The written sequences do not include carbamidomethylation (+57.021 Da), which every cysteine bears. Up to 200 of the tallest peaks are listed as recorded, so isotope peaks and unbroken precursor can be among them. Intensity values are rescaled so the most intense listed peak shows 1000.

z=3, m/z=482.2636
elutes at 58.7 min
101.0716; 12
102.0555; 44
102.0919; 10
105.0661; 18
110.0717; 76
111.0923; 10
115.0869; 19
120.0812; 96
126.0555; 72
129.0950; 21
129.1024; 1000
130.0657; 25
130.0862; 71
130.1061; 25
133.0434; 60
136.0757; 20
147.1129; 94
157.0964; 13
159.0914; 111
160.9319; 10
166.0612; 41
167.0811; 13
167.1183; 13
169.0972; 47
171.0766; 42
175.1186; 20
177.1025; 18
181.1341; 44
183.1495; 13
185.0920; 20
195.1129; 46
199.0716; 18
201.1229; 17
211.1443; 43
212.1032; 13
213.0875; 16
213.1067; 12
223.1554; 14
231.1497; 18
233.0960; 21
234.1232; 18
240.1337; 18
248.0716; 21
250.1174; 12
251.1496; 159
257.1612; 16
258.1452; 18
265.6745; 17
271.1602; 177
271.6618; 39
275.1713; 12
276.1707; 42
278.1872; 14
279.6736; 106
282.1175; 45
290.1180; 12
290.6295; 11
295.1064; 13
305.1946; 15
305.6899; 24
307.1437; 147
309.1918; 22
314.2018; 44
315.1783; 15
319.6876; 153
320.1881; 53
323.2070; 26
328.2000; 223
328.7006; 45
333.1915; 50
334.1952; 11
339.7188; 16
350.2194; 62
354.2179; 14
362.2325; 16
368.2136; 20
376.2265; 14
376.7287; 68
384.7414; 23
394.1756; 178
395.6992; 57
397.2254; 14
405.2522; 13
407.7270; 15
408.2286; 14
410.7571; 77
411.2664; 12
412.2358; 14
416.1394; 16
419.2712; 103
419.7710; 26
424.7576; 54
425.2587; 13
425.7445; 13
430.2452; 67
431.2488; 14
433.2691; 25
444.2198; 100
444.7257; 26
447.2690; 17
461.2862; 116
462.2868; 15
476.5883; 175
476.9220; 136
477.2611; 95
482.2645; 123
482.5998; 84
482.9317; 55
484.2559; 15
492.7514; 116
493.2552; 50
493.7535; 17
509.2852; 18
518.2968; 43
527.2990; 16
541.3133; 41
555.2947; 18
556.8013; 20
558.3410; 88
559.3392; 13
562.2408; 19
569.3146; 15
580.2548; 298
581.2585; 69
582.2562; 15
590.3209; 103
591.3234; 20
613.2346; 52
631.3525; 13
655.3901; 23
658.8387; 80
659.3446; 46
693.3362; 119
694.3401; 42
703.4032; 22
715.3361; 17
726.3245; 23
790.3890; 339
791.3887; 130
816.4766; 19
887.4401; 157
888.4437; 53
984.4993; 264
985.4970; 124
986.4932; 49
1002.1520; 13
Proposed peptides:
1) KGFKPPPLWSCK (very strong, 99%)
Mods: only the fixed ones
Elemental formula: C69H105N17O15S
Mass error: -0.5 ppm
Share of listed intensity explained: 77%
Measured neutral mass: 1443.769 Da
Peaks accounted for: y1-H2O (129.1024), y6 (790.3890), y4 (580.2548), y8 (984.4993), b6²⁺ (328.2000), y3 (394.1756), b5-NH3²⁺ (271.1602), precursor-NH3³⁺ (476.5883), y7 (887.4401), b6-NH3²⁺ (319.6876), y2 (307.1437), precursor-NH3³⁺+i (476.9220), y6+i (791.3887), y8+i (985.4970), precursor³⁺ (482.2645), y5 (693.3362), b4 (461.2862), y8²⁺ (492.7514), immonium W (159.0914), b5²⁺ (279.6736), y7²⁺ (444.2198), immonium F (120.0812), precursor-NH3³⁺+2i (477.2611), y1 (147.1129), b5 (558.3410), precursor³⁺+i (482.5998), y11²⁺ (658.8387), y1-NH3 (130.0862), y4+i (581.2585), b7²⁺ (376.7287), internal-GFKP (430.2452), immonium C(cam) (133.0434), y6²⁺ (395.6992), precursor³⁺+2i (482.9317), b8-NH3²⁺ (424.7576), y7+i (888.4437), b6-NH3²⁺+i (320.1881), y8²⁺+i (493.2552), b3 (333.1915), y8+2i (986.4932), b2-NH3 (169.0972), internal-PP (195.1129), y11²⁺+i (659.3446), y4-NH3²⁺ (282.1175), b6²⁺+i (328.7006), internal-PL (211.1443), internal-FK (276.1707), y5+i (694.3401), b5-NH3 (541.3133), b5-NH3²⁺+i (271.6618), y7²⁺+i (444.7257), internal-KPP (323.2070), b8²⁺ (433.2691), y1-H2O+i (130.1061), b6 (655.3901), internal-SC (248.0716), b7-NH3²⁺ (368.2136), y9²⁺ (556.8013), y4-H2O (562.2408), b4²⁺ (231.1497), y8²⁺+2i (493.7535), b3-H2O (315.1783), internal-PLWS (484.2559), b4+i (462.2868), a3 (305.1946), internal-GFKP+i (431.2488), internal-PLW (397.2254), internal-PP-CO (167.1183), internal-PPPL (405.2522), internal-PL-CO (183.1495), b8-NH3²⁺+i (425.2587), b5+i (559.3392), y2-NH3 (290.1180), y4²⁺ (290.6295), b3+i (334.1952)

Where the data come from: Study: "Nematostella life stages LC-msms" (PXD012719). Material from Nematostella vectensis was analysed. Digest: trypsin. Data were collected with HCD fragmentation on Q Exactive.